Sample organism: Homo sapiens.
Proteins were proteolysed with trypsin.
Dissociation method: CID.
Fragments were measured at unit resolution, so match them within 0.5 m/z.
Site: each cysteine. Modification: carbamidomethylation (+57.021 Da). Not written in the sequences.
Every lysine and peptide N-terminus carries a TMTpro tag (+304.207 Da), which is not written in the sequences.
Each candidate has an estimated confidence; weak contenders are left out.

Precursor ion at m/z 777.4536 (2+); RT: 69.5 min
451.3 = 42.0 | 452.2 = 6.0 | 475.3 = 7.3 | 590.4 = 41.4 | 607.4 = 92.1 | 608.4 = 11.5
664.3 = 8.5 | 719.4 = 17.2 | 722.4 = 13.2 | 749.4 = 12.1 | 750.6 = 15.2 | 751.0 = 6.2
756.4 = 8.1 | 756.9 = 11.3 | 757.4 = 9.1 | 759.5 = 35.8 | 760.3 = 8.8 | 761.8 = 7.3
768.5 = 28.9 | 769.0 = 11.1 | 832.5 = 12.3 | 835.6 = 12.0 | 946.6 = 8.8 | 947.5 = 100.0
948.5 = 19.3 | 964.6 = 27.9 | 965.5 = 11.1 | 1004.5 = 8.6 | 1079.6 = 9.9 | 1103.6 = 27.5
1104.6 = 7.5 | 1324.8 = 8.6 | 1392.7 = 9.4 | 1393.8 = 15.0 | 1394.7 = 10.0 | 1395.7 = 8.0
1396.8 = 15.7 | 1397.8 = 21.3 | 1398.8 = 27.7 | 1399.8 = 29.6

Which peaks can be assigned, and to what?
{"451.3": "y1", "607.4": "y3", "722.4": "y4", "835.6": "y5", "964.6": "y6", "1079.6": "y7", "475.3": "b2", "590.4": "b3", "719.4": "b4", "832.5": "b5", "947.5": "b6", "1004.5": "b7", "1103.6": "b8", "946.6": "y6-18", "768.5": "precursor-18^2", "452.2": "y1 M+1", "608.4": "y3 M+1", "948.5": "b6 M+1", "965.5": "y6 M+1", "1104.6": "b8 M+1"}

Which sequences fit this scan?
- GLDELDGVK - 99%

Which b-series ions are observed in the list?
b2, b3, b4, b5, b6, b7 and b8.